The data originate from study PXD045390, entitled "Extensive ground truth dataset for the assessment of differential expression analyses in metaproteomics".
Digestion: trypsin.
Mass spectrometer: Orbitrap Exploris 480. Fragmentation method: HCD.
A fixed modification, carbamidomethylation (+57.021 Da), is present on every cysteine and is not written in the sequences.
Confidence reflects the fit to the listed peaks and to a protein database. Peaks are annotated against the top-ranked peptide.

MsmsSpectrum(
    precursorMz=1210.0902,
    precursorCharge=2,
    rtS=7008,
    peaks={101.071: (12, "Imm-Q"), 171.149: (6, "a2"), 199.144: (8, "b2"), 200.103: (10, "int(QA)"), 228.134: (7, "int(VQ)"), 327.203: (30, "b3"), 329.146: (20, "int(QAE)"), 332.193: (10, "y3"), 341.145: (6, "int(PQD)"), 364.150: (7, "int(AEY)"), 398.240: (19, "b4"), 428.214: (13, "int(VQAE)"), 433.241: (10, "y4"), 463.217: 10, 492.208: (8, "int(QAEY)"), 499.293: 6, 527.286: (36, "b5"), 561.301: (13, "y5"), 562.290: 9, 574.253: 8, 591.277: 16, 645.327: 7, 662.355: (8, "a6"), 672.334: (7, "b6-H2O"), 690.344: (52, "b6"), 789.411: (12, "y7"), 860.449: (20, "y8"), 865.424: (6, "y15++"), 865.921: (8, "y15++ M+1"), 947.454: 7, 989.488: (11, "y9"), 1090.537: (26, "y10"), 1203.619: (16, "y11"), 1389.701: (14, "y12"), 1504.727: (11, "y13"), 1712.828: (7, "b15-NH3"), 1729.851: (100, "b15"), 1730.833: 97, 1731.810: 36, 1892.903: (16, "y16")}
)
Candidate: VVQAEYPQDWLTEAVEQTGQK, confident
Mods: none
Calculated monoisotopic mass: 2418.1703 Da
Mass error: -1.8 ppm
Backbone bonds with an ion: 16 of 20
Observed mass: 2418.166 Da